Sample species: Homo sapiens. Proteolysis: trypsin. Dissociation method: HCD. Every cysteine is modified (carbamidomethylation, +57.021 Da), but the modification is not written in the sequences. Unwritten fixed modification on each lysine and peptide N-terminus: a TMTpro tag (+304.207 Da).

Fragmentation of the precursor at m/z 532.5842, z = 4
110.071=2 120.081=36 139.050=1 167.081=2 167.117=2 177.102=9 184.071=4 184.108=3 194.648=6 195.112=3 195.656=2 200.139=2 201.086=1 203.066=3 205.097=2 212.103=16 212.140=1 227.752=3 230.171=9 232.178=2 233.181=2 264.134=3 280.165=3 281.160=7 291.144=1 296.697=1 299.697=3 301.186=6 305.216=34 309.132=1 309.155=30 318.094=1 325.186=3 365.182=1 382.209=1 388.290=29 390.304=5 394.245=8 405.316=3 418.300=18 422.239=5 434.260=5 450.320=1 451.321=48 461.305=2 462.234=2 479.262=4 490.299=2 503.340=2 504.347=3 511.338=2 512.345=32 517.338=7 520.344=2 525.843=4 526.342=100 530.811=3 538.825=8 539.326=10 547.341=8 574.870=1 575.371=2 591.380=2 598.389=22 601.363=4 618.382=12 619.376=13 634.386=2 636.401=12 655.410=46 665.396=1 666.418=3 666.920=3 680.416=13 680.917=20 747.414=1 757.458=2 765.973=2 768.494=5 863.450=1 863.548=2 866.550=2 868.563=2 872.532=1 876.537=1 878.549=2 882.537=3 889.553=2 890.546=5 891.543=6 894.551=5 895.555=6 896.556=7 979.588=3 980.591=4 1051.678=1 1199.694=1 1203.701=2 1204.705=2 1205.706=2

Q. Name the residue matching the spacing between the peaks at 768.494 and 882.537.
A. A gap of 114.043 fits asparagine (N), residue mass 114.043.

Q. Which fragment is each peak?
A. y1 (451.321), y2 (598.389), y2(2+) (299.697), y3 (655.410), y4 (768.494), y5 (882.537), y6 (979.588), y6(2+) (490.299), y7(2+) (538.825), b1 (418.300), b3 (619.376), b4 (1051.678), b4(2+) (526.342), b5(2+) (574.870), b7(2+) (680.416), b3-18 (601.363), b4-18(2+) (517.338), a1 (390.304), a2 (504.347), a3 (591.380), PP-28 internal (167.117), GF-28 internal (177.102), PN-28 internal (184.108), PP internal (195.112), GF internal (205.097), PN internal (212.103), PPN internal (309.155), PNI internal (325.186), PNIG internal (382.209), PPNI internal (422.239), PPNIG internal (479.262), SK internal (520.344), NSK internal (634.386), Imm-F (120.081), tag ion (305.216), y7(2+) M+1 (539.326), b7(2+) M+1 (680.917)

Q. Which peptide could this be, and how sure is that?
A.
1. LNSKPPNIGFK (0.99)